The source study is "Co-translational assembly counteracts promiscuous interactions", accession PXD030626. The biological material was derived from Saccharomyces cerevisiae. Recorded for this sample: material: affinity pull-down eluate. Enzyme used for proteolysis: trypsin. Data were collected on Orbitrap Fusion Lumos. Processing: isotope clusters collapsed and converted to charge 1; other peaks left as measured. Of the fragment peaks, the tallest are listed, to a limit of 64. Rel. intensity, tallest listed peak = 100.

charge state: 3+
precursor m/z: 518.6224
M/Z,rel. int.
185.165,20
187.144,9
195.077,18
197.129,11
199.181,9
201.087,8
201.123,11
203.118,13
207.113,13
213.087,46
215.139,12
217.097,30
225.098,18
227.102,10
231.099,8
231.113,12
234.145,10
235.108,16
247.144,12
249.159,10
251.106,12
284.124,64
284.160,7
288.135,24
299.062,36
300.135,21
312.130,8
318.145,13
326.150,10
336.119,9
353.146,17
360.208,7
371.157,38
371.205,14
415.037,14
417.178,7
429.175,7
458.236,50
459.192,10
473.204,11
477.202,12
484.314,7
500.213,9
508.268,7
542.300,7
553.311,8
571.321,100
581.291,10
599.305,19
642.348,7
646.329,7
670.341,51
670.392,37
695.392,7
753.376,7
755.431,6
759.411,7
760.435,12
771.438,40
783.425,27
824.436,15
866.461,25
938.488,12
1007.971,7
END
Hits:
1) [+27.9949]-DLDKVALTVLSHSK (0.90)
Mods: formylation on the N-terminus
Elemental formula: C68H116N18O23
Intensity explained: 37%
Bond coverage: 8 of 13
From protein: Acetyl-CoA carboxylase (ACC1, Q00955)
Protein positions: 961-974
Taxon: Saccharomyces cerevisiae
Measured neutral mass: 1552.845 Da
Residues whose order the peaks leave open: D1-V5, S13-K14
Fragment ions: 234.145: y2, 312.130: int(SHS), 371.205: y3, 458.236: y4, 553.311: y5-H2O, 571.321: y5, 581.291: b5-H2O, 599.305: b5, 642.348: a6, 670.341: b6, 670.392: y6, 755.431: a7, 771.438: y7, 783.425: b7, 866.461: b8-H2O